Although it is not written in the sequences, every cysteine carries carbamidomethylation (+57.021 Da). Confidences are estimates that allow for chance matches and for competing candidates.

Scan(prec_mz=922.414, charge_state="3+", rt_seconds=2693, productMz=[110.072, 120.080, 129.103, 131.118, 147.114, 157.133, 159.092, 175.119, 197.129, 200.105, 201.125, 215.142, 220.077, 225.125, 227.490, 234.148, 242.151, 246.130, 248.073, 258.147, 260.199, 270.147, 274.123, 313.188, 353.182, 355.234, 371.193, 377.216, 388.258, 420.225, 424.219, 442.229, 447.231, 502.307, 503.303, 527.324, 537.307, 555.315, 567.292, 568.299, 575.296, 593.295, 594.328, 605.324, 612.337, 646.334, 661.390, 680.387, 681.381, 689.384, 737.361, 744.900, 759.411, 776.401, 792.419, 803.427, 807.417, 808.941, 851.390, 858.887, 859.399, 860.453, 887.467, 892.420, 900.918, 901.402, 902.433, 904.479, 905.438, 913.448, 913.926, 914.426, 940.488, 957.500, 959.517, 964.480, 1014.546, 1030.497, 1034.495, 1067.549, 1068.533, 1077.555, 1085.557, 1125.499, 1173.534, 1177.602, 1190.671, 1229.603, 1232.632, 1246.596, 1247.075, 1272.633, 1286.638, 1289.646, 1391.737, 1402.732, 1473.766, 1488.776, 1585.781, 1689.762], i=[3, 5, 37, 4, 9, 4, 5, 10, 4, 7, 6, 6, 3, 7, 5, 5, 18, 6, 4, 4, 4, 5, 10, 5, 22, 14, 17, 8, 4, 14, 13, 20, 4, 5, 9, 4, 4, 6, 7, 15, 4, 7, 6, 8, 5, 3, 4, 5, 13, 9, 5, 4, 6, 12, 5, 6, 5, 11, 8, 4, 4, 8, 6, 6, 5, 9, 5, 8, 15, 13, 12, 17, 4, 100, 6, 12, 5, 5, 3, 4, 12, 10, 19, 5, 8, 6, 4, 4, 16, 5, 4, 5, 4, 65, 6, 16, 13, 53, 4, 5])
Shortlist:
- ICSCGQSGLLENCIEMHCIDLQK (prob. 0.90)
Mods: only the fixed ones
Matched intensity: 12%
Bonds covered: 9 of 22
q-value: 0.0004
Protein: Reversion-inducing cysteine-rich protein with Kazal motifs (RECK, E1BCI6)
Order not fixed by the main ion series: I1-C2, S3-Q6, S7-L10, E11-C13, E15-M16, C18-D20, L21-Q22
Assigned peaks: 110.072 -> immonium H, 129.103 -> y1-H2O, 147.114 -> y1, 246.130 -> a2, 258.147 -> y2-NH3, 274.123 -> b2, 388.258 -> y3, 776.401 -> y6, 913.448 -> y7, 1030.497 -> y17^2, 1173.534 -> y9, 1286.638 -> y10, 1689.762 -> y13

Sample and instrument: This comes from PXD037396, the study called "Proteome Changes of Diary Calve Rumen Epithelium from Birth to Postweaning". Sample source (organism): Bos taurus. Conditions of this sample: strain: Holstein; material: rumen epithelium. Cleavage enzyme: trypsin. The peptide ions were fragmented by HCD; the mass spectrometer was Q Exactive HF.